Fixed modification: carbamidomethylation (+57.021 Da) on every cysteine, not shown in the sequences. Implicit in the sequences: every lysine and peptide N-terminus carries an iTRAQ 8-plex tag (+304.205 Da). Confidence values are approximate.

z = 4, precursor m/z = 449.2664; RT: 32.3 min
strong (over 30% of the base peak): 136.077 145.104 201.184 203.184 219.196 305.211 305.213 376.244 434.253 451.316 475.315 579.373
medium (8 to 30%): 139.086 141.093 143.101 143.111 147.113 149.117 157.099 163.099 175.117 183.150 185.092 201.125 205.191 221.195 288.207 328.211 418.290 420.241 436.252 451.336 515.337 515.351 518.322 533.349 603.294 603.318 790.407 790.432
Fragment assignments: 451.316 [y1] | 579.373 [y3] | 434.253 [b1] | 790.432 [b4] | 305.213 [tag ion]
Shortlist:
1. ELQDLALQGAK - good
Formula: C65[13C]14H136N20[15N]2O24; Calculated mass: 1793.0508 Da; Precursor error: -8.0 ppm; Cleavages seen: 4 of 10; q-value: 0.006; Organism: Felis catus; Neutral mass: 1793.036 Da

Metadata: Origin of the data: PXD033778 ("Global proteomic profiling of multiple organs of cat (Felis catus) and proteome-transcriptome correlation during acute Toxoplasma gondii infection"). This one is from Felis catus. Experimental condition: time: 7 days post-infection. Cleavage enzyme: trypsin. The experiment used TripleTOF 5600 as its mass spectrometer.